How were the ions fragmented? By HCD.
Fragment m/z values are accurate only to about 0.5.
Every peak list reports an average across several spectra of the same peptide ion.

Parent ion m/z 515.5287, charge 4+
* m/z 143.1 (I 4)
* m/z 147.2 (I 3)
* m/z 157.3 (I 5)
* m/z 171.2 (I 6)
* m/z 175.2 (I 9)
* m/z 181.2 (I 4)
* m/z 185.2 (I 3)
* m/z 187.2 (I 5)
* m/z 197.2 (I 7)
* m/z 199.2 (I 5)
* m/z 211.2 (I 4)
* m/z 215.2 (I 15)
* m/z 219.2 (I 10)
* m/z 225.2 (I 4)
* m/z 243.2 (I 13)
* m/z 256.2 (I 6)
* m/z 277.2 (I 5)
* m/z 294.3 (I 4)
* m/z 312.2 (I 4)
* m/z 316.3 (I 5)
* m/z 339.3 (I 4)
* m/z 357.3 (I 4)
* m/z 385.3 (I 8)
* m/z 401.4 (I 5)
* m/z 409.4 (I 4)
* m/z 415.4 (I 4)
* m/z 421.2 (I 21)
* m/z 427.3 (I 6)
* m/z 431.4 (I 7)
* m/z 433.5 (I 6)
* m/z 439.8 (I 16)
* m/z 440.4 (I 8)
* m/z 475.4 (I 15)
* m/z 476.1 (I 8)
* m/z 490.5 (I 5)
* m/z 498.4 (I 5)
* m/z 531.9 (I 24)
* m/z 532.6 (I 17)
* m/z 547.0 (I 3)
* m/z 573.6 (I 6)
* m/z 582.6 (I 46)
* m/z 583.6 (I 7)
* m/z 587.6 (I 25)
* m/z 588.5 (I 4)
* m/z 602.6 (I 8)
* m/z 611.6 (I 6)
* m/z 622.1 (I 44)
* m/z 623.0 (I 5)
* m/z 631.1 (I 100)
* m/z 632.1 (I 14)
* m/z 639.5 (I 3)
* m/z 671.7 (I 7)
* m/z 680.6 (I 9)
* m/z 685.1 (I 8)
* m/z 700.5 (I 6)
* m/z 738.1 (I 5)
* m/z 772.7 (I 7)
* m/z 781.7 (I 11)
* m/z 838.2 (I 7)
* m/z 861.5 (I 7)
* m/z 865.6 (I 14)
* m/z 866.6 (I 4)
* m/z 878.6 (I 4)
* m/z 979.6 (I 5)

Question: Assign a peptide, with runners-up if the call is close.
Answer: AALELSDVPTLAPSHRPER
Match confidence: 99%

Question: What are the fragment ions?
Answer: 143.1 [b2], 175.2 [y1], 256.2 [b3], 385.3 [b4], 401.4 [y3], 421.2 [y11^3], 439.8 [y7^2 or b9-18^2], 475.4 [y8^2], 498.4 [b5], 531.9 [y9^2], 582.6 [y10^2], 622.1 [y11-18^2], 631.1 [y11^2], 680.6 [y12^2], 700.5 [b7], 738.1 [y13^2], 781.7 [y14^2 or y6], 838.2 [y15^2], 861.5 [y7-17]

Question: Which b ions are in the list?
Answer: b2, b3, b4, b5 and b7.

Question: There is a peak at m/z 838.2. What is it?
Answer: The identity of the m/z 838.2 peak is y15^2: the last 15 residues (LSDVPTLAPSHRPER), charge 2+.

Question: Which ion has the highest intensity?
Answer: The peak at m/z 631.1 comes from y11^2, that is, the last 11 residues (PTLAPSHRPER), charge 2+.